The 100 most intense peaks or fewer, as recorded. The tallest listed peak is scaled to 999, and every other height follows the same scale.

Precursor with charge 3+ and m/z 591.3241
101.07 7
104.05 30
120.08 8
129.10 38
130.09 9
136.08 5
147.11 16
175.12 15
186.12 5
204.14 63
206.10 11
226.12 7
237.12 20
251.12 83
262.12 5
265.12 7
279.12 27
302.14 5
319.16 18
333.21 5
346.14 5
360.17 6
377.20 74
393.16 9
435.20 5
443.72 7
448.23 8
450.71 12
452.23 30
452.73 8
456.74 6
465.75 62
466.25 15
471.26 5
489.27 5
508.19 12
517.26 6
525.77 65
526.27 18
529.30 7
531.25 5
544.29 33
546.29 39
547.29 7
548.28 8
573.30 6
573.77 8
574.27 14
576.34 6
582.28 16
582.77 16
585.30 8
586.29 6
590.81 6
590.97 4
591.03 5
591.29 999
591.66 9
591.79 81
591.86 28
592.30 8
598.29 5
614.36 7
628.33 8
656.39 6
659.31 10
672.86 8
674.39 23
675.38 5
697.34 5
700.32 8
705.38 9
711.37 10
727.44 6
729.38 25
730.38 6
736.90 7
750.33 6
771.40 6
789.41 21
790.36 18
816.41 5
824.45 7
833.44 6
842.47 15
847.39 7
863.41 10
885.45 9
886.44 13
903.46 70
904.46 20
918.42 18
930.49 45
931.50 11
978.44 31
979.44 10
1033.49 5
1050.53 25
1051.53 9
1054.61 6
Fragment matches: 147.11 -> y1 | 333.21 -> y3 | 448.23 -> y4 | 576.34 -> y5 | 705.38 -> y6 | 833.44 -> y7 | 930.49 -> y8 | 465.75 -> y8++ | 672.86 -> y12++ | 736.90 -> y13++ | 628.33 -> b6 | 729.38 -> b7 | 842.47 -> b8 | 129.10 -> y1-H2O | 130.09 -> y1-NH3 | 816.41 -> y7-NH3 | 456.74 -> y8-H2O++ | 711.37 -> b7-H2O | 824.45 -> b8-H2O | 302.14 -> int. AET | 598.29 -> int. PQEKD | 101.07 -> immonium Q | 466.25 -> y8++ iso1 | 730.38 -> b7 iso1 | 931.50 -> y8 iso1
Candidate: GELKAETIPQEKDVSK 0.99
Monoisotopic mass: 1770.9363 Da
Precursor mass error: +8.0 ppm
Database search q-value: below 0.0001
Taxon: Methanococcus maripaludis
Neutral mass: 1770.950 Da
Probable co-eluting peptide: TYQMDPANSR (2+), giving 175.12 -> y1 | 265.12 -> b2 | 544.29 -> y5 | 659.31 -> y6 | 790.36 -> y7 | 918.42 -> y8

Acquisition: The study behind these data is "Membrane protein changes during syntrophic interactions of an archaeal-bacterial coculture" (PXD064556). The study covers Nitratidesulfovibrio vulgaris str. Hildenborough and Methanococcus maripaludis S2. Recorded for this sample: material: whole cells; medium: CCMA medium, anaerobic, 37 °C; time: stationary phase. enzyme=trypsin. Acquired on Orbitrap Exploris 480 with HCD.